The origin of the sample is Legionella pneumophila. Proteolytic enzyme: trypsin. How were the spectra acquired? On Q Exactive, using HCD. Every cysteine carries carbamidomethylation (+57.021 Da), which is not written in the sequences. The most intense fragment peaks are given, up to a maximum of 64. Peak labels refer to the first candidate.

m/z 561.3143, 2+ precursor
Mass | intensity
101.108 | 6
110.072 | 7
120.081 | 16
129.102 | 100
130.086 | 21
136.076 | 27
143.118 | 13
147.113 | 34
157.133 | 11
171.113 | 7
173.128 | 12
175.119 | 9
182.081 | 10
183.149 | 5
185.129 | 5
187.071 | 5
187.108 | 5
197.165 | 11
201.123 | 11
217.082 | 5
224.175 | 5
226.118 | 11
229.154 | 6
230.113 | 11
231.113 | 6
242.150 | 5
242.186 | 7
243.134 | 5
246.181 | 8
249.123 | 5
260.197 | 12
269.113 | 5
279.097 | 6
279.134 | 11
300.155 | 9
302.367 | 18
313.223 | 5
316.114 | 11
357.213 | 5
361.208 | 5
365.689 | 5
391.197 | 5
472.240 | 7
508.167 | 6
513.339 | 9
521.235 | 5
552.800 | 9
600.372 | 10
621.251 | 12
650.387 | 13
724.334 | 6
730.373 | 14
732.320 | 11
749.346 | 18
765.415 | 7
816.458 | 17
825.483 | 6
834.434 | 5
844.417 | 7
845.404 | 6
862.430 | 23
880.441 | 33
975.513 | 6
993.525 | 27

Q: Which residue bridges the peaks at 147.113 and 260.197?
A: The separation is 113.084, consistent with leucine or isoleucine (L/I) at residue mass 113.084.

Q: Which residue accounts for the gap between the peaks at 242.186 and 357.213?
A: The spacing of 115.027 matches aspartate (D), whose residue mass is 115.027.

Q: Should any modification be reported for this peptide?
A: The answer is no.

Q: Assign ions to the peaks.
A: 147.11 y1 +K; 260.20 y2 +I; 650.39 y5 +YNL; 765.42 y6 +D; 880.44 y7 +D; 993.53 y8 +L; 242.19 b2 +KL; 357.21 b3 +D; 472.24 b4 +D; 749.35 b6 +YN; 862.43 b7 +L; 975.51 b8 +I; 129.10 y1-18; 130.09 y1-17; 224.18 b2-18; 732.32 b6-17; 844.42 b7-18; 845.40 b7-17; 101.11 a1; 834.43 a7; 552.80 prec-17^2; 391.20 internal YNL; 508.17 internal DDYN; 136.08 immonium Y

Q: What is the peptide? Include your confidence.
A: KLDDYNLIK
Assignment confidence: 99%

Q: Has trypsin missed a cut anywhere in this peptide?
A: Cleavage was missed after K1, for a total of 1.

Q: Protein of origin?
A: BON domain-containing protein (O6C86_11115, A0AAQ2I4W9), residues 41 to 49 (shared; other genes: 2).